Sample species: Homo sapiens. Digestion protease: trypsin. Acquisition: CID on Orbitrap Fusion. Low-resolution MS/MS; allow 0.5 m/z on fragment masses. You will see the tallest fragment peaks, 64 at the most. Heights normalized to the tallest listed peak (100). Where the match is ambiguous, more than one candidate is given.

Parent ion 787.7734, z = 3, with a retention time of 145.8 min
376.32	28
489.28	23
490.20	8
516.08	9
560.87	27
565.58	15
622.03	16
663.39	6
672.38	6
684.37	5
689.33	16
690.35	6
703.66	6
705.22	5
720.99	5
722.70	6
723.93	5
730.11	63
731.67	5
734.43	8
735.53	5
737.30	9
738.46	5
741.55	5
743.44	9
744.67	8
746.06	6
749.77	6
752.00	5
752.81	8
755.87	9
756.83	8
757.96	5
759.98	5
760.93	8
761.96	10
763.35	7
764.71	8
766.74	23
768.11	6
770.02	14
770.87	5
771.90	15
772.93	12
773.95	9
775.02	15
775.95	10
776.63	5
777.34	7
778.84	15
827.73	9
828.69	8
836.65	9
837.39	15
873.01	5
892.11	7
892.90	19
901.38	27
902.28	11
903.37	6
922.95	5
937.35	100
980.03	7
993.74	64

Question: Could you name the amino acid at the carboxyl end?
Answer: Lysine (K).

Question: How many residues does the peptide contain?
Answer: The peptide is 17 residues long.

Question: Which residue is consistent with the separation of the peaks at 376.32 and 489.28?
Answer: Spacing 112.96 -> leucine or isoleucine (L/I), residue mass 113.08.

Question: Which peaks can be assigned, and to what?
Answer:
937.35,b15^2
993.74,b16^2
730.11,b11^2 or y11^2
376.32,y1
901.38,b14^2
489.28,y2
622.03,b9^2
689.33,y4
837.39,b13^2
565.58,b8^2
490.20,y2 13C
690.35,y4 13C

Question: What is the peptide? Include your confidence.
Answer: [+229.1629]-TAHSFEQVLTDITEAIK[+229.1629]
ID confidence: 0.99

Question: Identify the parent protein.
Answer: Serine/threonine-protein kinase DCLK2 (DCLK2, Q8N568), residues 220 to 236 (other genes whose proteins hold it: 1).

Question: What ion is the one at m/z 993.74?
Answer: The peak at m/z 993.74 is assigned to b16^2, which represents the first 16 residues (TAHSFEQVLTDITEAI), charge 2+.